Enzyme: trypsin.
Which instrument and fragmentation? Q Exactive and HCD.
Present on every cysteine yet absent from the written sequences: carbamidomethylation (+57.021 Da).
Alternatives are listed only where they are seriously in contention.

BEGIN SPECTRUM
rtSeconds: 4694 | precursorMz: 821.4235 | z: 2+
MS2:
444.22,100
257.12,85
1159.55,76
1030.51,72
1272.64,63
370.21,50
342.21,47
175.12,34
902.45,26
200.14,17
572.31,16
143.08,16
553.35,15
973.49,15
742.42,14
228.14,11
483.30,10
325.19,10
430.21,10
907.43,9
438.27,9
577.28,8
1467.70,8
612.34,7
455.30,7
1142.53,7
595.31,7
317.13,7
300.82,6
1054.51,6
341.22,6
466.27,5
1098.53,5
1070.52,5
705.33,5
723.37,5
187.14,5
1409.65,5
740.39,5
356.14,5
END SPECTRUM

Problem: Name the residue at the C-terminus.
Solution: Arginine, i.e. R.

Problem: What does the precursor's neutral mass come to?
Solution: The m/z less the proton mass (1.00728), all multiplied by 2, is 1640.832 Da.

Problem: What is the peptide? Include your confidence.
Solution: {"AANILEGACGLKPGDR": "99%"}

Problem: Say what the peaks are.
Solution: 143.08 is b2; 175.12 is y1; 200.14 is internal-NI-CO; 228.14 is internal-NI; 257.12 is b3; 341.22 is internal-NIL; 342.21 is a4; 370.21 is b4; 444.22 is y4; 455.30 is a5; 466.27 is b5-NH3; 483.30 is b5; 572.31 is y5; 595.31 is b6-NH3; 612.34 is b6; 723.37 is b8-NH3; 740.39 is b8; 742.42 is y7; 902.45 is y8; 973.49 is y9; 1030.51 is y10; 1070.52 is b11; 1142.53 is y11-NH3; 1159.55 is y11; 1272.64 is y12